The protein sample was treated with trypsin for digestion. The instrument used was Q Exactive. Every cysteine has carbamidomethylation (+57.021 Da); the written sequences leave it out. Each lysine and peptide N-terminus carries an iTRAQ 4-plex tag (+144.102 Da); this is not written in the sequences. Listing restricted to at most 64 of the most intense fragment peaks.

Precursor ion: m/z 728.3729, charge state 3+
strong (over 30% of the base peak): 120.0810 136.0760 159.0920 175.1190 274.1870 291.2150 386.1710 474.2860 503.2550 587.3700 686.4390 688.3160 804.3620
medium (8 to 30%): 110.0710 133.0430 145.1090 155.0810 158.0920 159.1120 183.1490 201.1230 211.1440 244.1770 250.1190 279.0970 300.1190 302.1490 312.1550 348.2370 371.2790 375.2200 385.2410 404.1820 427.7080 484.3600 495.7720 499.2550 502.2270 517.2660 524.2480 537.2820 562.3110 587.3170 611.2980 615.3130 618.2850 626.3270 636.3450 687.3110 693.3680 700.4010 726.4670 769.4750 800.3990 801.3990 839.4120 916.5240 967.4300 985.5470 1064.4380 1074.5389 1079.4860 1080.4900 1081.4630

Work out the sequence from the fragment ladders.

With m/z 728.3729 and charge 3+, the precursor has a neutral mass of 2182.097 Da.

y series, reading in from the C-terminus, initial value water plus a proton (19.018):
y1 175.1190: +156.1012 = R
y2 274.1870: +99.0680 = V
y4 503.2550: +229.0680 = tentatively D + N, order unknown
y5 618.2850: +115.0300 = D
y6 804.3620: +186.0770 = W
y7 967.4300: +163.0680 = Y
y8 1081.4630: +114.0330 = N
The last y ion falls 1101.64 short of MH+, which corresponds to a gap of unknown composition

The b series goes from the N-terminus, and its starting value is a proton (1.007):
b1 244.1770: +243.1697 = V with the terminal +144.10
b2 375.2200: +131.0430 = M
b3 474.2860: +99.0660 = V
b4 587.3700: +113.0840 = L/I
b5 686.4390: +99.0690 = V
b7 916.5240: +230.0850 = tentatively E + T, order unknown

Given the precursor mass, the b ion at 916.5240 and the y ion at 1081.4630 break bonds that are 186.12 apart: a gap of unknown composition

Together the steps give VMVLV<gap 230.0850><gap 186.12>NYWD<gap 229.0680>VR, with each open stretch written as its mass. Each L may be isoleucine.

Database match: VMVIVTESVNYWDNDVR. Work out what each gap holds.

TE weighs 230.090, for the gap of 230.0850.
SV weighs 186.100, for the gap of 186.12.
ND weighs 229.070, for the gap of 229.0680.
The peptide's calculated mass is 2182.085 Da.

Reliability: 90%
Annotation:
mz,ion
474.2860,b(3)
587.3700,b(4)
274.1870,y(2)
136.0760,imm(Y)
175.1190,y(1)
686.4390,b(5)
804.3620,y(6)
159.0920,imm(W)
503.2550,y(4)
1081.4630,y(8)
618.2850,y(5)
145.1090,intact tag
967.4300,y(7)
375.2200,b(2)
769.4750,b(6)-18
158.0920,y(1)-17
985.5470,b(8)-18
1064.4380,y(8)-17
201.1230,VT internal
244.1770,b(1)
916.5240,b(7)